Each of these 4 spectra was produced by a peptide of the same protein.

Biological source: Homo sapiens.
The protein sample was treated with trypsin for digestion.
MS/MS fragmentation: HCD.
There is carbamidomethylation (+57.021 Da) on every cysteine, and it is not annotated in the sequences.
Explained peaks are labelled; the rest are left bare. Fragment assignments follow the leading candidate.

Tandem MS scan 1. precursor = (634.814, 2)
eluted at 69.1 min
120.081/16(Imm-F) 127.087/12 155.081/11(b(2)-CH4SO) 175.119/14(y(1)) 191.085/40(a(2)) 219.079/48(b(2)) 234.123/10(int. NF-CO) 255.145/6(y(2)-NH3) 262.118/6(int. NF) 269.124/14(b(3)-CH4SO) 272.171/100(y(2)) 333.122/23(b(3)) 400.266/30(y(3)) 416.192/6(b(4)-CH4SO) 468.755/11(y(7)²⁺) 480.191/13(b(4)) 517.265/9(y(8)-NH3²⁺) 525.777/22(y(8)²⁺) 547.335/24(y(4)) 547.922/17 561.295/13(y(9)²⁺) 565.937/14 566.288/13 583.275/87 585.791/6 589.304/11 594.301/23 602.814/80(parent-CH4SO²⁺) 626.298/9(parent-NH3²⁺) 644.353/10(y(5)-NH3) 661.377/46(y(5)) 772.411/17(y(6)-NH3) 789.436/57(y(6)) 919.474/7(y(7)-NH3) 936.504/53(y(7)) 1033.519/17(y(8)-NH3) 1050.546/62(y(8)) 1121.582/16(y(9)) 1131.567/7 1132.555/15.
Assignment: M[+15.9949]ANFQNFKPR
Assignment confidence: 0.99

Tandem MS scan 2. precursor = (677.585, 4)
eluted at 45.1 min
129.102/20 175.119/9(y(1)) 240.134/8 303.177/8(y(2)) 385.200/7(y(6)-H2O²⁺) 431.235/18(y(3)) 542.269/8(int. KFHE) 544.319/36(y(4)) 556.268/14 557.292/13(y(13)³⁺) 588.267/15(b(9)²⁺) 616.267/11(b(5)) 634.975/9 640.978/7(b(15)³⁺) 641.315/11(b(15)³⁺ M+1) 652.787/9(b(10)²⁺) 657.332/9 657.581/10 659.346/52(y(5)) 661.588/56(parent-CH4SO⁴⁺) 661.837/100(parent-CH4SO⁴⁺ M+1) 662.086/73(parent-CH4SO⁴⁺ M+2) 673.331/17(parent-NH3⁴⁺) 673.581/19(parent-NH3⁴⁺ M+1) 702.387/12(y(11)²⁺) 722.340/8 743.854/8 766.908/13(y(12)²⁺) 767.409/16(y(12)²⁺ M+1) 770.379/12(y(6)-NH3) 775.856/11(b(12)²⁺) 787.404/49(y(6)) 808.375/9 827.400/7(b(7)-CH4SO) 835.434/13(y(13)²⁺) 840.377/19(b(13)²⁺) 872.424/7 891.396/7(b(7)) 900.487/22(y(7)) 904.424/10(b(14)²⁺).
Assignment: SNREEM[+15.9949]KFHEFVEKLQDIQQR
Assignment confidence: 0.99

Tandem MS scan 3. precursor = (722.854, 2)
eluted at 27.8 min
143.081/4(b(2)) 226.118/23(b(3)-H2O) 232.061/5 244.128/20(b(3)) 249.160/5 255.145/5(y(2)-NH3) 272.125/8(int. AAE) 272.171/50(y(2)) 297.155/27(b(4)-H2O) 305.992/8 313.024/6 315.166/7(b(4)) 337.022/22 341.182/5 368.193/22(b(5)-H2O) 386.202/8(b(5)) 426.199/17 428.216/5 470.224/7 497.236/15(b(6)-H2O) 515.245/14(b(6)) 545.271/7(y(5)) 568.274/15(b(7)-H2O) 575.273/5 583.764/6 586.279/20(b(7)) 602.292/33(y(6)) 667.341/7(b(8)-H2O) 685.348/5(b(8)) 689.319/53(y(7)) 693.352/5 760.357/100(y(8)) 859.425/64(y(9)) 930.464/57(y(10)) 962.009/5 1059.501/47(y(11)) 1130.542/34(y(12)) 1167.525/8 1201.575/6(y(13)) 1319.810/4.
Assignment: AATAAEAVASGSGEPR
Assignment confidence: 0.99

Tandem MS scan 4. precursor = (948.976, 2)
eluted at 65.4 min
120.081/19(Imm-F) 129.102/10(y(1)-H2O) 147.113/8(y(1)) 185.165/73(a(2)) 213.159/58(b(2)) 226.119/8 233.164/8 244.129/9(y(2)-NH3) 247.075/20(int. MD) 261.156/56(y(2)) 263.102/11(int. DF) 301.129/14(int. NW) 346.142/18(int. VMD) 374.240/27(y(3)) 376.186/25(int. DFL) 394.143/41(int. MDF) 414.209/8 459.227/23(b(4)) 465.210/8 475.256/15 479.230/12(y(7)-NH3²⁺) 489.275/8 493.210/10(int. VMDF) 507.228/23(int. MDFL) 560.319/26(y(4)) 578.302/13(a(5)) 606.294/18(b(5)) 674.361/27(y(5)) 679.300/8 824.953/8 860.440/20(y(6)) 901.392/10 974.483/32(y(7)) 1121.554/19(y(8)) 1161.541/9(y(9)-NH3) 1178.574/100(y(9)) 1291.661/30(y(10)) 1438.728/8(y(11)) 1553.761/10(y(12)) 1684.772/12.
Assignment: IVMDFLGFNWNWINK
Assignment confidence: 0.99

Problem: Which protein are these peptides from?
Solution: Hypoxia-inducible factor 1-alpha inhibitor (HIF1AN, Q9NWT6).

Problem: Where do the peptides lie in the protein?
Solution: AATAAEAVASGSGEPR (2-17), MANFQNFKPR (108-117), SNREEMKFHEFVEKLQDIQQR (118-138), IVMDFLGFNWNWINK (158-172).

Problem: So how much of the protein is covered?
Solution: Coverage by residue: 62 of 349 (18%).